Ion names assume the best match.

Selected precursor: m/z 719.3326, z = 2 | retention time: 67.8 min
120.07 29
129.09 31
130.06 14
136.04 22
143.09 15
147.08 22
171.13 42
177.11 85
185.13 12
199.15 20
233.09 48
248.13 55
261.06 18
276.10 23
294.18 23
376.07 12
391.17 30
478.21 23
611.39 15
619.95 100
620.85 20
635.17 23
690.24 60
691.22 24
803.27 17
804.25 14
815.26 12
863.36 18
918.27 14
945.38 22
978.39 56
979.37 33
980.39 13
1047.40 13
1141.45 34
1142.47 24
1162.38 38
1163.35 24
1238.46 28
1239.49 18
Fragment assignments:
147.08	y_1 +K
294.18	y_2 +F
478.21	y_4 +SP
690.24	y_6 +PD
803.27	y_7 +I
918.27	y_8 +D
1162.38	y_10 +DE
276.10	b_2 +[+57.0215]-FA
635.17	b_5 +DED
129.09	y_1-18
177.11	a_1
248.13	a_2
391.17	y_3 or b_3
1047.40	y_9 or b_9
120.07	imm F
691.22	y_6 isotope
1163.35	y_10 isotope
Top candidate: [+57.0215]-FADEDIPDSPFK [possible, 55%]

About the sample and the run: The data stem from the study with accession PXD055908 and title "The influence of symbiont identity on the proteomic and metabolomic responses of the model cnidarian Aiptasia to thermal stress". Material from Exaiptasia diaphana was analysed. Conditions of this sample: material: host tissue fraction (symbionts removed). The proteins had been digested by trypsin. The fragmentation method was HCD, and the measurements were made on Orbitrap Fusion Lumos. Fragments were measured at unit resolution, so match them within 0.5 m/z.